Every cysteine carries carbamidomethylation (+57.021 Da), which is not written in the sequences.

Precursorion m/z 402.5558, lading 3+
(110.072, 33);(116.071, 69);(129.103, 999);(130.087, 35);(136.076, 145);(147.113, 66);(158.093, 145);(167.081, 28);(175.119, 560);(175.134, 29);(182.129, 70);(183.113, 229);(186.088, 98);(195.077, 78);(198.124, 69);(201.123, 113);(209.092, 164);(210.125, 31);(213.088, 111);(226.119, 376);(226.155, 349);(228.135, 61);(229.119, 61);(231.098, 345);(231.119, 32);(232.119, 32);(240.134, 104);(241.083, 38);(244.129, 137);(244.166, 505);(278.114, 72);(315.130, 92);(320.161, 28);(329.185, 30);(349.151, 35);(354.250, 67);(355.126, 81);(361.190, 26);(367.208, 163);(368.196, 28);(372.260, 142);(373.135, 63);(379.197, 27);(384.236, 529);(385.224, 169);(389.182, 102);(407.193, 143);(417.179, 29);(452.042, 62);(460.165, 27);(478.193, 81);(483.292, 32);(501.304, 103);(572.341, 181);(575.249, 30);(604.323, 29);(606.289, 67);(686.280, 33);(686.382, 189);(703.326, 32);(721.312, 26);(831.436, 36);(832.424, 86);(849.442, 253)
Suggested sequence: LDKYNAEKPK (confidence 0.99)
Modified residues: none
Elemental formula: C54H88N14O17
Mass error: +0.3 ppm
Protein match: Catalase (CAT, P04040)
Organism: Homo sapiens
Observed mass: 1204.646 Da
Residues whose order the peaks leave open: L1-D2
Fragment assignments: 129.103 y1-H2O+, 130.087 y1-NH3+, 136.076 imm Y, 147.113 y1+, 201.123 a2+, 226.155 y2-H2O+, 229.119 b2+, 244.166 y2+, 315.130 internal NAE, 329.185 internal AEK, 349.151 internal YNA, 354.250 y3-H2O+, 372.260 y3+, 407.193 internal DKY, 478.193 internal YNAE, 483.292 y4-H2O+, 501.304 y4+, 572.341 y5+, 686.382 y6+, 831.436 y7-H2O+, 832.424 y7-NH3+, 849.442 y7+

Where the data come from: Biological source: Homo sapiens. Dissociation method: HCD.